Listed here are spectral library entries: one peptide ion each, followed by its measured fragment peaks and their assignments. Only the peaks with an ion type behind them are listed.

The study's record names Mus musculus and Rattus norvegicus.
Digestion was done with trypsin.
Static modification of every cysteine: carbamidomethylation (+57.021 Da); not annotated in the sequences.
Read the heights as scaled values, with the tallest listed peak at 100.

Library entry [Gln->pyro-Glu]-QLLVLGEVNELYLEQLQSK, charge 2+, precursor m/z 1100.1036
(136.076,7%) <imm. Y>
(147.113,6%) <y1>
(171.113,7%) <int(LG)>
(234.144,20%) <y2>
(244.092,7%) <int(NE)>
(258.104,6%) <int(EQ)>
(286.139,7%) <int(GEV)>
(300.154,15%) <int(LGE)>
(310.212,11%) <a3>
(338.207,79%) <b3>
(344.193,10%) <y3-H2O>
(345.176,9%) <y3-NH3>
(357.173,9%) <int(NEL)>
(362.201,13%) <y3>
(399.221,9%) <int(VLGE)>
(400.178,6%) <int(GEVN)>
(409.279,57%) <a4>
(437.274,100%) <b4>
(475.286,15%) <y4>
(520.245,7%) <int(NELY)>
(550.359,43%) <b5>
(586.316,10%) <y5-NH3>
(603.344,26%) <y5>
(607.377,26%) <b6>
(714.373,8%) <y6-H2O>
(732.383,27%) <y6>
(736.417,16%) <b7>
(835.492,7%) <b8>
(845.470,32%) <y7>
(1008.524,38%) <y8>
(1078.574,27%) <b10>
(1121.610,18%) <y9>
(1250.646,8%) <y10>
(1364.700,21%) <y11>
(1463.761,15%) <y12>
(1649.828,19%) <y14>
(1650.832,24%) <y14 M+1>
Probability: 99%

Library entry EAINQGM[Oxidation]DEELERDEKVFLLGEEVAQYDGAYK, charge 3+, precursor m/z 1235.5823
(129.102,20%) <y1-H2O>
(136.075,10%) <imm. Y>
(147.113,19%) <y1>
(173.092,11%) <a2>
(183.075,7%) <b2-H2O>
(201.086,37%) <b2>
(228.133,9%) <int(IN)>
(243.108,10%) <int(NQ)>
(296.159,10%) <b3-H2O>
(310.174,24%) <y2>
(314.171,12%) <b3>
(410.202,6%) <b4-H2O>
(438.234,51%) <y4>
(538.259,10%) <b5-H2O>
(553.263,18%) <y5>
(556.268,10%) <b5>
(716.318,22%) <y6>
(844.377,16%) <y7>
(915.415,39%) <y8>
(952.420,11%) <b16++>
(992.950,10%) <b17-H2O++>
(1001.951,15%) <b17++>
(1014.482,23%) <y9>
(1030.010,10%) <y18++>
(1075.480,9%) <b18++>
(1143.525,27%) <y10>
(1165.584,6%) <y20++>
(1188.585,15%) <b20++>
(1214.240,24%) <parent-CH4SO+++>
(1229.565,13%) <parent-H2O+++>
(1229.903,43%) <parent-NH3+++>
(1272.566,20%) <y11>
(1329.591,100%) <y12>
(1346.125,7%) <b23++>
(1415.687,11%) <y24++>
(1442.674,43%) <y13>
(1555.746,19%) <y14>
(1646.684,7%) <b14>
(1702.830,29%) <y15>
(1775.749,7%) <b15>
(1801.894,7%) <y16>
Probability: 99%